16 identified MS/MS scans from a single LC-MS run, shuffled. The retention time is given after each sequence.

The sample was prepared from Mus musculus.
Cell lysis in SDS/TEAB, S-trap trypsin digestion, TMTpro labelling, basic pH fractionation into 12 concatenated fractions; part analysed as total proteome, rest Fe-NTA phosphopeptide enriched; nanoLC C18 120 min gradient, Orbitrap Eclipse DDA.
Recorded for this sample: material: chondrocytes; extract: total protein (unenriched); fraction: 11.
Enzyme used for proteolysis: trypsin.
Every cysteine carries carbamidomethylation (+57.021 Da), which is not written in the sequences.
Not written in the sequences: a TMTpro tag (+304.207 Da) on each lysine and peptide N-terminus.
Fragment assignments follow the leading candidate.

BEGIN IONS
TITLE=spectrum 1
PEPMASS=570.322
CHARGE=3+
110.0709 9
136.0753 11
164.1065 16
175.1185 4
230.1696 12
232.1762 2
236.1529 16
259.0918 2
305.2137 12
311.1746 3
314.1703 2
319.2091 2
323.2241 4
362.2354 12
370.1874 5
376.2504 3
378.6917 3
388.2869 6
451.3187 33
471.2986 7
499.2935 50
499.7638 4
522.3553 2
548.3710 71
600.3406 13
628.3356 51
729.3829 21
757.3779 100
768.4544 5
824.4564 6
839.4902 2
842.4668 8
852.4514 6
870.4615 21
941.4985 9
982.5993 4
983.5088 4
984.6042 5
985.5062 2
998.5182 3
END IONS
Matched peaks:
  110.0709 imm(H)
  136.0753 imm(Y)
  259.0918 int(EE)
  305.2137 tag ion
  314.1703 int(ELA)
  362.2354 b1
  370.1874 b4-H2O++
  451.3187 y1
  471.2986 a2
  499.2935 b2
  499.7638 b7++
  548.3710 y2
  600.3406 a3
  628.3356 b3
  729.3829 a4
  757.3779 b4
  768.4544 y4
  839.4902 y5
  842.4668 a5
  852.4514 b5-H2O
  870.4615 b5
  941.4985 b6
  998.5182 b7
Putative peptide: GHEELAGYPK
How sure: almost certain
Alternatives: n/a
RT (min): 52.7

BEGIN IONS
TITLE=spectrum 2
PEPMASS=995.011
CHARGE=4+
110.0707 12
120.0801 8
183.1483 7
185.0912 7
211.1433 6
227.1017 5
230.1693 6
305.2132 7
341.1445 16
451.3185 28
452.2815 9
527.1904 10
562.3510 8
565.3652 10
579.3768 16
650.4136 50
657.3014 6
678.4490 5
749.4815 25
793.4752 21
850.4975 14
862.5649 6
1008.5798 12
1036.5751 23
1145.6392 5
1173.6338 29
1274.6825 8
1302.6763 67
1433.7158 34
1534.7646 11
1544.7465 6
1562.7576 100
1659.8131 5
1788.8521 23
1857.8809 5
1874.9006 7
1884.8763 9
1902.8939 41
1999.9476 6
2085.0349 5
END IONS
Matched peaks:
  110.0707 imm(H)
  120.0801 imm(F)
  183.1483 int(PL-CO)
  185.0912 int(PS)
  211.1433 int(PL)
  227.1017 int(EP)
  305.2132 tag ion
  341.1445 int(PEN)
  451.3185 y1
  452.2815 b1
  527.1904 int(HEME)
  562.3510 y2-NH3
  565.3652 b2
  579.3768 y2
  650.4136 y3
  657.3014 int(PSMNNL)
  678.4490 b3
  749.4815 y4
  793.4752 b4
  850.4975 b5
  862.5649 y5
  1008.5798 a6
  1036.5751 b6
  1145.6392 a7
  1173.6338 b7
  1274.6825 a8
  1302.6763 b8
  1433.7158 b9
  1534.7646 a10
  1544.7465 b10-H2O
  1562.7576 b10
  1659.8131 b11
  1788.8521 b12
  1874.9006 a13
  1884.8763 b13-H2O
  1902.8939 b13
  1999.9476 b14
Putative peptide: FILDGWHEMEPENPLFQPSPSMNNLVAQK
How sure: almost certain
Alternatives: n/a
RT (min): 119.1

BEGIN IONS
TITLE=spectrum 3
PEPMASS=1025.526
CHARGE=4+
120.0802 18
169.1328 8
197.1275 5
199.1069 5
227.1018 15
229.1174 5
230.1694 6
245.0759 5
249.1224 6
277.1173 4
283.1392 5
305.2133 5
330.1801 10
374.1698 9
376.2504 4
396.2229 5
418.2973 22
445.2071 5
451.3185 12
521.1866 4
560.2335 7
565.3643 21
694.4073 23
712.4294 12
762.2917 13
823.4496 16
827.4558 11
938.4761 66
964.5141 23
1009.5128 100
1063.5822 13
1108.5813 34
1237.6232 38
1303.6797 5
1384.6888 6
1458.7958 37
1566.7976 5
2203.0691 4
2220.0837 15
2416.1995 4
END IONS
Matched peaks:
  120.0802 imm(F)
  169.1328 int(VP-CO)
  197.1275 int(VP)
  199.1069 int(PE-CO)
  227.1018 int(PE)
  229.1174 int(VE)
  245.0759 int(ED)
  249.1224 int(FE-CO)
  277.1173 int(FE)
  283.1392 int(PAN)
  305.2133 tag ion
  374.1698 int(PEF)
  396.2229 int(PANI)
  418.2973 b1
  445.2071 int(PEFA)
  451.3185 y1
  521.1866 int(FEED)
  560.2335 int(PEFAD)
  565.3643 b2
  694.4073 b3
  712.4294 y3
  823.4496 b4
  827.4558 y4
  938.4761 b5
  964.5141 y5
  1009.5128 b6
  1063.5822 y6
  1108.5813 b7
  1237.6232 b8
  1384.6888 b9
  1458.7958 y10
  1566.7976 b11-H2O
  2203.0691 y17-NH3
  2220.0837 y17
  2416.1995 y19
Putative peptide: IFEEDAVEFISVPVPEFADSDPANIVHDFNK
How sure: almost certain
Alternatives: n/a
RT (min): 127.5

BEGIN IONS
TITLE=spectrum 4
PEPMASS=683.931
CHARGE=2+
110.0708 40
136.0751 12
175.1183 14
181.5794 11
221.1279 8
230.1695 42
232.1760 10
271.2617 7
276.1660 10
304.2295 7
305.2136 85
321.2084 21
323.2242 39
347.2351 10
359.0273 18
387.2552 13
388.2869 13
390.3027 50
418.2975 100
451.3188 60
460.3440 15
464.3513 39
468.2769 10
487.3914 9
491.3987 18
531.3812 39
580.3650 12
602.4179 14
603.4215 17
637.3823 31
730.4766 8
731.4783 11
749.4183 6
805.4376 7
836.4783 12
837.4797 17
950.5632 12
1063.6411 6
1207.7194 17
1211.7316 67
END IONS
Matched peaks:
  305.2136 tag ion
  390.3027 a1
  418.2975 b1
  451.3188 y1
  531.3812 b2
  580.3650 y2
  602.4179 b3
  637.3823 y3
  730.4766 b4
  836.4783 y5
Putative peptide: IIAQGEK
How sure: almost certain
Alternatives: n/a
RT (min): 61.9

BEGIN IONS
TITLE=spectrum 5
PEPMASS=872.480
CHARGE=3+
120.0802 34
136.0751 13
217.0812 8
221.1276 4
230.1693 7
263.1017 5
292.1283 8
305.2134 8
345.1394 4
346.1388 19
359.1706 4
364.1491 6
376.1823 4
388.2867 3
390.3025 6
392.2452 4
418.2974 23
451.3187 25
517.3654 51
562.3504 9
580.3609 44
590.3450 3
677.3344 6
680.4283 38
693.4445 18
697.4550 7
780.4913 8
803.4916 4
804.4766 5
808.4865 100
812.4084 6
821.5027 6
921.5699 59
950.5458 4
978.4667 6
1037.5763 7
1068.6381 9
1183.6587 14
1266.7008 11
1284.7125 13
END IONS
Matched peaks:
  120.0802 imm(F)
  136.0751 imm(Y)
  217.0812 int(DT)
  263.1017 int(FD)
  292.1283 int(YQ)
  305.2134 tag ion
  345.1394 int(SEQ)
  346.1388 int(FDT-H2O)
  364.1491 int(FDT)
  390.3025 a1
  418.2974 b1
  451.3187 y1
  517.3654 b2
  562.3504 y2-H2O
  580.3609 y2
  680.4283 b3
  693.4445 y3
  780.4913 a4
  803.4916 y4-H2O
  804.4766 y4-NH3
  808.4865 b4
  821.5027 y4
  921.5699 b5
  950.5458 y5
  1037.5763 y6
  1068.6381 b6
  1183.6587 b7
  1266.7008 b8-H2O
  1284.7125 b8
Putative peptide: LVYQIFDTFFSEQIEK
How sure: almost certain
Alternatives: n/a
RT (min): 133.2

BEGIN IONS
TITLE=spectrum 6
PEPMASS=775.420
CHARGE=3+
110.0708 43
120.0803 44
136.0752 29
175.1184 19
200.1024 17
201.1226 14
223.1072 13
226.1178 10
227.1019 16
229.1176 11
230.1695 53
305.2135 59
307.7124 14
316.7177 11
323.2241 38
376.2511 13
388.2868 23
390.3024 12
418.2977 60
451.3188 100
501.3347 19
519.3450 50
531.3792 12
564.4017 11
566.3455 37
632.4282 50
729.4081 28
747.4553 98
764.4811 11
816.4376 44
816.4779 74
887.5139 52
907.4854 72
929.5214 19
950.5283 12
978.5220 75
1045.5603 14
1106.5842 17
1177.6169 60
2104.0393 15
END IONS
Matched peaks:
  120.0803 imm(F)
  136.0752 imm(Y)
  200.1024 int(AQ)
  201.1226 int(IS)
  229.1176 int(LD)
  305.2135 tag ion
  390.3024 a1
  418.2977 b1
  451.3188 y1
  501.3347 b2-H2O
  519.3450 b2
  566.3455 y2
  632.4282 b3
  729.4081 y3
  747.4553 b4
  816.4376 y4
  907.4854 b5
  929.5214 y5
  950.5283 a6
  978.5220 b6
  1106.5842 b7
  1177.6169 b8
Putative peptide: ITLDCAQAAFISYDK
How sure: almost certain
Alternatives: n/a
RT (min): 104.3

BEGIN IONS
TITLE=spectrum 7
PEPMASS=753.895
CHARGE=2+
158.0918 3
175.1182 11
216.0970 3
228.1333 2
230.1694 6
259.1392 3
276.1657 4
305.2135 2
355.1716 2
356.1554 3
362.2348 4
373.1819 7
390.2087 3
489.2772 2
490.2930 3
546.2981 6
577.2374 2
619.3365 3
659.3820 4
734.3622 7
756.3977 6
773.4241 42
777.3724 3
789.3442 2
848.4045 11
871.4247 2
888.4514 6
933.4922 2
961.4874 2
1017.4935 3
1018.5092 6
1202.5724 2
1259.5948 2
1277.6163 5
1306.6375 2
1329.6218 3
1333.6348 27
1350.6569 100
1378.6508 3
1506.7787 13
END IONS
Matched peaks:
  158.0918 y1-NH3
  175.1182 y1
  216.0970 int(NT)
  228.1333 int(NI)
  259.1392 y2-NH3
  276.1657 y2
  305.2135 tag ion
  362.2348 b1
  373.1819 y3-NH3
  390.2087 y3
  489.2772 y4
  490.2930 b2
  546.2981 y5
  619.3365 b3
  659.3820 y6
  734.3622 b4
  756.3977 y7-NH3
  773.4241 y7
  848.4045 b5
  871.4247 y8-NH3
  888.4514 y8
  933.4922 a6
  961.4874 b6
  1017.4935 y9
  1018.5092 b7
  1506.7787 parent
Putative peptide: GQEDNIGVNTR
How sure: almost certain
Alternatives: n/a
RT (min): 41.2

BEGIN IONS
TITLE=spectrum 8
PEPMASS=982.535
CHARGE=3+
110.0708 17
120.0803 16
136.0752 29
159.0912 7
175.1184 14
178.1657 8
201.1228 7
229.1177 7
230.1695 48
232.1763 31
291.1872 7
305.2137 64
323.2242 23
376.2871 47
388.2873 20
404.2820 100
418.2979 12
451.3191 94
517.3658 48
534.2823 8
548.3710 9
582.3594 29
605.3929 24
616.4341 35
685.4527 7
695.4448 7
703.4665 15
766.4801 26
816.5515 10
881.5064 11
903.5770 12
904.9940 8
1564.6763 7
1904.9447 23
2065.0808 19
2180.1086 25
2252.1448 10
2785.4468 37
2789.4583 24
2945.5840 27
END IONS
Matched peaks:
  136.0752 imm(Y)
  201.1228 int(SL)
  229.1177 int(LD)
  305.2137 tag ion
  376.2871 a1
  404.2820 b1
  451.3191 y1
  517.3658 b2
  582.3594 y2
  616.4341 b3
  685.4527 b4-H2O
  695.4448 y3
  703.4665 b4
  766.4801 y4
  816.5515 b5
  881.5064 y5
  903.5770 b6
  2065.0808 b17
  2180.1086 b18
  2945.5840 parent
Putative peptide: VLVSLSAAGRDEGNYLDDALMK
How sure: almost certain
Alternatives: n/a
RT (min): 110.0

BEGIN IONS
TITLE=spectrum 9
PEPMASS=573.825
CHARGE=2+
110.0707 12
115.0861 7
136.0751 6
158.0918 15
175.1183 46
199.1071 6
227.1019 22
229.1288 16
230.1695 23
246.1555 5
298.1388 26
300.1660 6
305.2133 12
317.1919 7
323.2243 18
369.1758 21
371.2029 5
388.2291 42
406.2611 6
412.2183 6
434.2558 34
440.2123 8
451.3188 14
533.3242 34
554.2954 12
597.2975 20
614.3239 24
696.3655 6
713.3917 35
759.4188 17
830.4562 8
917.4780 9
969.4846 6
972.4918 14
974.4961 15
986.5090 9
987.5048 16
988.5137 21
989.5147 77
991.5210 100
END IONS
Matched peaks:
  158.0918 y1-NH3
  175.1183 y1
  199.1071 int(PE-CO)
  227.1019 int(PE)
  229.1288 y2-NH3
  246.1555 y2
  298.1388 int(PEA)
  300.1660 y3-NH3
  305.2133 tag ion
  317.1919 y3
  369.1758 int(PEAA)
  371.2029 y4-NH3
  388.2291 y4
  406.2611 a1
  434.2558 b1
  440.2123 int(PEAAA)
  533.3242 b2
  597.2975 y6-NH3
  614.3239 y6
  696.3655 y7-NH3
  713.3917 y7
  759.4188 b4
  830.4562 b5
Putative peptide: EVPEAAAR
How sure: almost certain
Alternatives: n/a
RT (min): 39.1

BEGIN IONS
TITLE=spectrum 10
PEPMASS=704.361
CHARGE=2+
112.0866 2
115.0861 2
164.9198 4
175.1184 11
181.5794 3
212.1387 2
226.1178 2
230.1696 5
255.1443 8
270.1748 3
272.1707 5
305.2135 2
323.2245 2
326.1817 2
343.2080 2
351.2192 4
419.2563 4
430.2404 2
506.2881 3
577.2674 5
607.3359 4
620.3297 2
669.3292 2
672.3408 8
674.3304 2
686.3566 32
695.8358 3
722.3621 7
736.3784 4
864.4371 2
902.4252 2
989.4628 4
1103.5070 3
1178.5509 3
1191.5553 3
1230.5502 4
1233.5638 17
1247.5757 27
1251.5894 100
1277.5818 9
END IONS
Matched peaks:
  112.0866 imm(R-NH3)
  175.1184 y1
  255.1443 y2-NH3
  272.1707 y2
  305.2135 tag ion
  326.1817 y3-NH3
  343.2080 y3
  419.2563 b1
  430.2404 y4
  506.2881 b2
  607.3359 b3
  672.3408 y6
  736.3784 b4
  864.4371 b5
  902.4252 y8
  989.4628 y9
Putative peptide: NSTEQNSAPR
How sure: almost certain
Alternatives: n/a
RT (min): 18.7

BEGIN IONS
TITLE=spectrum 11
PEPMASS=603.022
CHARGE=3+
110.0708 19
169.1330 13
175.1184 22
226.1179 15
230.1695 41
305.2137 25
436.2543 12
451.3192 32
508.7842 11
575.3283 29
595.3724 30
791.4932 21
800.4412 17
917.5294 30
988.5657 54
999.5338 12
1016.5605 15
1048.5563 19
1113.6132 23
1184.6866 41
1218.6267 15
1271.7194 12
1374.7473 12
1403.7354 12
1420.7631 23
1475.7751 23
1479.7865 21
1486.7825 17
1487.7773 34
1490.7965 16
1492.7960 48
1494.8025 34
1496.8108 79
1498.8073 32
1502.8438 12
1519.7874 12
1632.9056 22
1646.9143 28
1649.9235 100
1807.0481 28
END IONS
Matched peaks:
  305.2137 tag ion
  436.2543 b1
  451.3192 y1
  508.7842 b6++
  575.3283 b2-NH3
  595.3724 y3
  791.4932 y5
  800.4412 b4-NH3
  988.5657 a6
  999.5338 b6-NH3
  1016.5605 b6
  1113.6132 b7
  1807.0481 parent
Putative peptide: MRPQQAPVSGK
How sure: almost certain
Alternatives: n/a
RT (min): 44.6

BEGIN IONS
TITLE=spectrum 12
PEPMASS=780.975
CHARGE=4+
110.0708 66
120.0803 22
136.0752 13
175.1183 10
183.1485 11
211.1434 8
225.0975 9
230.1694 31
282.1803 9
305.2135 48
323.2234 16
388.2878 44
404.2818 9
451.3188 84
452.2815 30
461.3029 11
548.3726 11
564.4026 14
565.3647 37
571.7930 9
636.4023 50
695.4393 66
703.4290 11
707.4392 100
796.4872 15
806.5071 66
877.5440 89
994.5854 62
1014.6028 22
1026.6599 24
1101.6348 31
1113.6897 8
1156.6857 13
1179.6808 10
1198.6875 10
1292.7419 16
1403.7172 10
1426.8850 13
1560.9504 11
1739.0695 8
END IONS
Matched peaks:
  110.0708 imm(H)
  120.0803 imm(F)
  183.1485 int(PL-CO)
  211.1434 int(PL)
  225.0975 int(HS)
  282.1803 int(PLA)
  305.2135 tag ion
  451.3188 y1
  452.2815 b1
  565.3647 b2
  636.4023 b3
  695.4393 y3
  707.4392 b4
  796.4872 y4
  806.5071 b5
  877.5440 b6
  994.5854 y6
  1014.6028 b7
  1101.6348 b8
  1198.6875 b9
  1426.8850 y7
  1739.0695 y10
Putative peptide: FLAAVAHSPLAAQLKPTTPFK
How sure: almost certain
Alternatives: n/a
RT (min): 108.5

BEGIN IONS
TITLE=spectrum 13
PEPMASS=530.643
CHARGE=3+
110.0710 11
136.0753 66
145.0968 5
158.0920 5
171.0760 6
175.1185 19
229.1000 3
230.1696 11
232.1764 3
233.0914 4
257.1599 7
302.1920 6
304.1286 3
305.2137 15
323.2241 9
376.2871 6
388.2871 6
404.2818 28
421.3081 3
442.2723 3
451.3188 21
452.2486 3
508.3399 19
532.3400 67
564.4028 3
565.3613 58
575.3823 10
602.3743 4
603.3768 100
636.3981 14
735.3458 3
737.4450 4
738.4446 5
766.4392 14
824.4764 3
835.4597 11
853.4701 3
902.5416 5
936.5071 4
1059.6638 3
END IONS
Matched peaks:
  136.0753 imm(Y)
  305.2137 tag ion
  376.2871 a1
  404.2818 b1
  451.3188 y1
  508.3399 y2
  532.3400 b2
  565.3613 y3
  575.3823 a3
  603.3768 b3
  636.3981 y4
  737.4450 y5
  738.4446 a4
  766.4392 b4
  824.4764 y6
  835.4597 b5-H2O
  853.4701 b5
  936.5071 b6-H2O
Putative peptide: VQAYSTAGGK
How sure: almost certain
Alternatives: n/a
RT (min): 53.6

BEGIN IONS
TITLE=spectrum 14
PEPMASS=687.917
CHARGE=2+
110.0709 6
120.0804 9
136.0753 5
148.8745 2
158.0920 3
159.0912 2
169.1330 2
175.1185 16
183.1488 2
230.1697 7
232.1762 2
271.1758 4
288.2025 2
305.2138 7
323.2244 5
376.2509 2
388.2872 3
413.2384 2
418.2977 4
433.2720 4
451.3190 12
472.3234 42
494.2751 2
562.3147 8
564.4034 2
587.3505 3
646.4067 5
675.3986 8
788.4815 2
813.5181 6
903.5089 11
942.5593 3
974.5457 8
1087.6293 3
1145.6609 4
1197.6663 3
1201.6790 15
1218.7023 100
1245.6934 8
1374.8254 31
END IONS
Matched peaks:
  158.0920 y1-NH3
  175.1185 y1
  271.1758 y2-NH3
  288.2025 y2
  305.2138 tag ion
  413.2384 int(LLDA)
  433.2720 b1
  472.3234 y4
  562.3147 b2
  587.3505 y5
  675.3986 b3
  788.4815 b4
  813.5181 y7
  903.5089 b5
  942.5593 y8
  974.5457 b6
  1087.6293 b7
  1374.8254 parent
Putative peptide: QELLDALIR
How sure: almost certain
Alternatives: n/a
RT (min): 108.6

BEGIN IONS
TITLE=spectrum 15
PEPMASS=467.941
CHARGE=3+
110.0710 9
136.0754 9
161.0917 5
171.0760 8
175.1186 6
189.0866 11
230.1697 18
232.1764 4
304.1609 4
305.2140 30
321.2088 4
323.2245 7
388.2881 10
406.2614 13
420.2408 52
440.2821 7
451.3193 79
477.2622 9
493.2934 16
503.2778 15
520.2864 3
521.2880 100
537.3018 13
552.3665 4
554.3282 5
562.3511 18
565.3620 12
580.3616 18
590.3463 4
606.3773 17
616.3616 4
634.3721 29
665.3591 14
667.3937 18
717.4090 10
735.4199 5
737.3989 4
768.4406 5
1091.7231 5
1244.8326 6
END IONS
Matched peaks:
  161.0917 int(TS-CO)
  171.0760 int(TS-H2O)
  189.0866 int(TS)
  305.2140 tag ion
  420.2408 b1
  451.3193 y1
  493.2934 a2
  503.2778 b2-H2O
  521.2880 b2
  562.3511 y2-H2O
  580.3616 y2
  606.3773 a3
  616.3616 b3-H2O
  634.3721 b3
  667.3937 y3
  717.4090 b4-H2O
  735.4199 b4
  768.4406 y4
Putative peptide: DTLTSEK
How sure: almost certain
Alternatives: n/a
RT (min): 51.2

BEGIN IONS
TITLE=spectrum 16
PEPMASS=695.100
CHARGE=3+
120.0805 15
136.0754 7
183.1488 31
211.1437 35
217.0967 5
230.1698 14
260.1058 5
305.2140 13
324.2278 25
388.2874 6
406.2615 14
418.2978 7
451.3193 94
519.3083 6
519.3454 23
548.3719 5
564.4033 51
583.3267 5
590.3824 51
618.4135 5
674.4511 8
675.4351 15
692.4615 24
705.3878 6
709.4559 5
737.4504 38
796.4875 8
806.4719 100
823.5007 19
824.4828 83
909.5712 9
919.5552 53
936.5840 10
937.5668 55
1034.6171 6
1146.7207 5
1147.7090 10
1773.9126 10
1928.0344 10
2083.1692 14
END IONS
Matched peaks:
  120.0805 imm(F)
  183.1488 int(IP-CO)
  211.1437 int(IP)
  260.1058 int(MQ)
  305.2140 tag ion
  324.2278 int(IPI)
  406.2615 b1
  451.3193 y1
  519.3454 b2
  564.4033 y2
  583.3267 int(PILMQ)
  590.3824 b3
  674.4511 y3-H2O
  675.4351 y3-NH3
  692.4615 y3
  709.4559 a4
  737.4504 b4
  796.4875 a5
  806.4719 b5-H2O
  823.5007 y4
  824.4828 b5
  909.5712 a6
  919.5552 b6-H2O
  936.5840 y5
  937.5668 b6
  1034.6171 b7
  1146.7207 y7
  1147.7090 b8
Putative peptide: TLAFSIPILMQLK
How sure: almost certain
Alternatives: n/a
RT (min): 130.8